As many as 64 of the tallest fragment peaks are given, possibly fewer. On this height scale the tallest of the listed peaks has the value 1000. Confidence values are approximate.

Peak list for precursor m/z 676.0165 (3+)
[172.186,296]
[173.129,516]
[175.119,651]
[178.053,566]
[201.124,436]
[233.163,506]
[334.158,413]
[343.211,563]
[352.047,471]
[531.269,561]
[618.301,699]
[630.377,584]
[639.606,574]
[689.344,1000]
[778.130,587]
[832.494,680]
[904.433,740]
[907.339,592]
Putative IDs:
1) AQGPLEVASVAVSQASGMPAR	0.90
Formula: C85H144N26O29S
Monoisotopic mass: 2025.0313 Da
Share of listed intensity explained: 40%
Cleavages seen: 6 of 20
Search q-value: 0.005
Precursor neutral mass: 2025.028 Da
Order not fixed by the main ion series: A1-V12, S13-Q14, G17-M18, P19-A20
Fragment annotation: y1+ at 175.119, y3+ at 343.211, y5+ at 531.269, y6+ at 618.301, y7+ at 689.344, y9+ at 904.433

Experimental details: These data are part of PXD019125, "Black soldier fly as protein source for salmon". The sample was obtained from Salmo salar. The sample: material: skin mucus; time: 7 weeks of feeding. Enzyme: trypsin. Fragmentation was carried out by HCD, with Q Exactive as the instrument.